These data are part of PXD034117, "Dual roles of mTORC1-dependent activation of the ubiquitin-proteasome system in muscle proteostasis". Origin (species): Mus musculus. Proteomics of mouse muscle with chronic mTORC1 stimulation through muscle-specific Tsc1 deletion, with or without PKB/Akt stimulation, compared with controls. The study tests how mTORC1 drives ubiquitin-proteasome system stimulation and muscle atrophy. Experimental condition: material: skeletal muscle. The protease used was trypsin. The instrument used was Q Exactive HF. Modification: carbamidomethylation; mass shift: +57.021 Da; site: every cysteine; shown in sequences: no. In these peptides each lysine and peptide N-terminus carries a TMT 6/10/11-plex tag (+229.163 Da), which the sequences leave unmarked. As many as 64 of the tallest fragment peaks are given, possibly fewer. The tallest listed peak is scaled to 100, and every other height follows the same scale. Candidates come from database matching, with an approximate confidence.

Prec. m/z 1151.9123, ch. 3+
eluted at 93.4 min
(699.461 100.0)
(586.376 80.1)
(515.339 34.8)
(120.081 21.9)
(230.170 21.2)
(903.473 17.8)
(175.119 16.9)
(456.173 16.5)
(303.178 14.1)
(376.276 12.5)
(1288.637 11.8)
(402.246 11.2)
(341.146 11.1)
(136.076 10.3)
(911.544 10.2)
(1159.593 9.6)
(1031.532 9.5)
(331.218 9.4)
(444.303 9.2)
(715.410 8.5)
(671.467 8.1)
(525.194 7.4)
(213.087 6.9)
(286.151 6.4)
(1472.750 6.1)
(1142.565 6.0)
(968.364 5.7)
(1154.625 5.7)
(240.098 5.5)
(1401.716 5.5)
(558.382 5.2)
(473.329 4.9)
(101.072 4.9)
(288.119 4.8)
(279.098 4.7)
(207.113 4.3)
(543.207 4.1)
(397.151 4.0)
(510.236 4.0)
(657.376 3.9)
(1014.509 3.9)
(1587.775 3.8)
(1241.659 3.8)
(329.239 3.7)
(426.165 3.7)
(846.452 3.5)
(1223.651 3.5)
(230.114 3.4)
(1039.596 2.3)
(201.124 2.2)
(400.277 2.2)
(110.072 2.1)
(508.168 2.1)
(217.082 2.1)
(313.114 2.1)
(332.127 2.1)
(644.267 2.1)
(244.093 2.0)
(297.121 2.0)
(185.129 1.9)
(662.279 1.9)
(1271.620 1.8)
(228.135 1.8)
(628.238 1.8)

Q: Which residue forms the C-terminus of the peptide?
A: That is arginine (R).

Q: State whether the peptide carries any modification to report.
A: No, nothing to report.

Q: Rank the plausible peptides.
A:
1. TLAALPDQDSFYDVTDALEQQGMEALVQR (highly likely, 95%)

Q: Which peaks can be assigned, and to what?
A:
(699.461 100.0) b5
(586.376 80.1) b4
(515.339 34.8) b3
(120.081 21.9) Imm-F
(230.170 21.2) cleaved tag
(903.473 17.8) y8
(175.119 16.9) y1
(456.173 16.5) internal PDQD
(303.178 14.1) y2
(376.276 12.5) ?
(1288.637 11.8) y11
(402.246 11.2) y3
(341.146 11.1) internal PDQ
(136.076 10.3) Imm-Y
(911.544 10.2) b7
(1159.593 9.6) y10
(1031.532 9.5) y9
(331.218 9.4) b1
(444.303 9.2) b2
(715.410 8.5) y6
(671.467 8.1) a5
(525.194 7.4) ?
(213.087 6.9) internal PD
(286.151 6.4) y2-17
(1472.750 6.1) y13
(1142.565 6.0) y10-17
(968.364 5.7) ?
(1154.625 5.7) b9
(240.098 5.5) ?
(1401.716 5.5) y12
(558.382 5.2) a4
(473.329 4.9) ?
(101.072 4.9) Imm-Q
(288.119 4.8) internal TDA
(279.098 4.7) internal YD
(207.113 4.3) ?
(543.207 4.1) internal PDQDS
(397.151 4.0) ?
(510.236 4.0) ?
(657.376 3.9) ?
(1014.509 3.9) y9-17
(1587.775 3.8) y14
(1241.659 3.8) b10
(329.239 3.7) ?
(426.165 3.7) internal FYD
(846.452 3.5) y7
(1223.651 3.5) b10-18
(230.114 3.4) ?
(1039.596 2.3) b8
(201.124 2.2) internal VT
(400.277 2.2) ?
(110.072 2.1) ?
(508.168 2.1) ?
(217.082 2.1) internal TD
(313.114 2.1) ?
(332.127 2.1) internal MEA
(644.267 2.1) ?
(244.093 2.0) internal DQ
(297.121 2.0) ?
(185.129 1.9) internal LA
(662.279 1.9) ?
(1271.620 1.8) ?
(228.135 1.8) internal VQ
(628.238 1.8) ?

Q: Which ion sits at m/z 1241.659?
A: The ion b10 gives the peak at m/z 1241.659; it corresponds to the first 10 residues (TLAALPDQDS), charge 1+.

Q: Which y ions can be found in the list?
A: y1, y2, y3, y6, y7, y8, y9, y10, y11, y12, y13 and y14.

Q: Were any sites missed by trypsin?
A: No missed sites.

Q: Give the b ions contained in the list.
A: b1, b2, b3, b4, b5, b7, b8, b9 and b10.